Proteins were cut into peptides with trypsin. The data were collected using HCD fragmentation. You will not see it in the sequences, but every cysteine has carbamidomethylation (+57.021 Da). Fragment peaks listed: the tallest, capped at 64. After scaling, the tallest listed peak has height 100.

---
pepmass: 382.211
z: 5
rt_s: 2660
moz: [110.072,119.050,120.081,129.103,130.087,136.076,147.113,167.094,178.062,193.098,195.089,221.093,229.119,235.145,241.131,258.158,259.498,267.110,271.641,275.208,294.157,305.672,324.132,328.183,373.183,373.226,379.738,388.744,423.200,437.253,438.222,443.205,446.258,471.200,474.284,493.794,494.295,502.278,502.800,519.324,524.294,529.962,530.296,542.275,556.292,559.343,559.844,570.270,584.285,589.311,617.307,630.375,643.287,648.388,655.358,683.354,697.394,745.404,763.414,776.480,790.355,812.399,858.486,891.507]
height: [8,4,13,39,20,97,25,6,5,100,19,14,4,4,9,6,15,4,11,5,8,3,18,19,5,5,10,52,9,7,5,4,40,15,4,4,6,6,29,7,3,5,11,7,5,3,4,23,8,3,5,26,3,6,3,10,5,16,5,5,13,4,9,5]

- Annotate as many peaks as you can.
  147.113  y1 +K
275.208  y2 +K
776.480  y6
388.744  y6^2
259.498  y6^3
891.507  y7 +D
446.258  y7^2
502.800  y8^2 +L
559.343  y9^2 +I
697.394  y11^2 +EF
529.962  y13^3 +GH
221.093  b2 +GY
643.287  b6
790.355  b7 +F
129.103  y1-18
130.087  y1-17
379.738  y6-18^2
437.253  y7-18^2
493.794  y8-18^2
193.098  a2
167.094  internal GH-28
195.089  internal GH
229.119  internal LD
258.158  internal TR
267.110  internal HE
294.157  internal VGH
324.132  internal GHE
373.183  internal DTR
373.226  internal PFK
423.200  internal VGHE
471.200  internal GHEF
502.278  internal TRPF
110.072  H immonium
120.081  F immonium
136.076  Y immonium
559.844  y9^2 isotope

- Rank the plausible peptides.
  GYVGHEFILDTRPFKK (high)

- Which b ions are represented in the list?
  b2, b6 and b7.